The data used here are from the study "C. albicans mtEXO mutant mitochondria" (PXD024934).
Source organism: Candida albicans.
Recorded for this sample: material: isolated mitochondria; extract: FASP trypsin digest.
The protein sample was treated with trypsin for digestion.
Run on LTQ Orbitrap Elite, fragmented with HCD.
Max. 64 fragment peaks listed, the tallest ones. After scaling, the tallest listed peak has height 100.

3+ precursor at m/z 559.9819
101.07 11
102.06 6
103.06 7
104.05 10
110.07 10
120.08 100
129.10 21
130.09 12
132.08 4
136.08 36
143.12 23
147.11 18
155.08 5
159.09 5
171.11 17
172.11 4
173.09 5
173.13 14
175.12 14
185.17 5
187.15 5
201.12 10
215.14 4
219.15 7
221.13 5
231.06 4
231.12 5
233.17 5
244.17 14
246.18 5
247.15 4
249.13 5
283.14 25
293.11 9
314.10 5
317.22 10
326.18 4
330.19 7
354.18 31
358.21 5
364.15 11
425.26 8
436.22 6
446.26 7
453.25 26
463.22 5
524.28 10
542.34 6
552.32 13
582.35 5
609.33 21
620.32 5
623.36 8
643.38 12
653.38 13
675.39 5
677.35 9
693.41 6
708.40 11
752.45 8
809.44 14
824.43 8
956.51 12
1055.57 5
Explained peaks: {"147.11": "y1", "246.18": "y2", "317.22": "y3", "446.26": "y4", "609.33": "y5", "708.40": "y6", "809.44": "y7", "956.51": "y8", "1055.57": "y9", "171.11": "b2", "453.25": "b5", "524.28": "b6", "623.36": "b7", "129.10": "y1-H2O", "130.09": "y1-NH3", "436.22": "b5-NH3", "143.12": "a2", "425.26": "a5", "155.08": "internal PG", "173.13": "internal TV-CO", "201.12": "internal TV", "219.15": "internal VF-CO", "221.13": "internal FT-CO", "247.15": "internal VF", "249.13": "internal FT", "283.14": "internal PGQ", "293.11": "internal YE", "354.18": "internal APGQ", "364.15": "internal YEA", "463.22": "internal VYEA", "552.32": "internal PGQAVV", "101.07": "immonium Q", "102.06": "immonium E", "120.08": "immonium F", "136.08": "immonium Y"}
Ranked matches: {"VAPGQAVVFTVYEAVK": "99%"}
Chemical formula: C79H124N18O22
Calculated monoisotopic mass: 1676.9138 Da
Intensity explained: 73%
Bond coverage: 12 of 15
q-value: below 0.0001
Source protein: Mitochondrial thiamine pyrophosphate carrier 1 (SFC1, A0A1D8PNY6)
Residues: 279-294
Organism: Candida albicans
Observed mass: 1676.924 Da
Residues whose order the peaks leave open: V1-A2, P3-Q5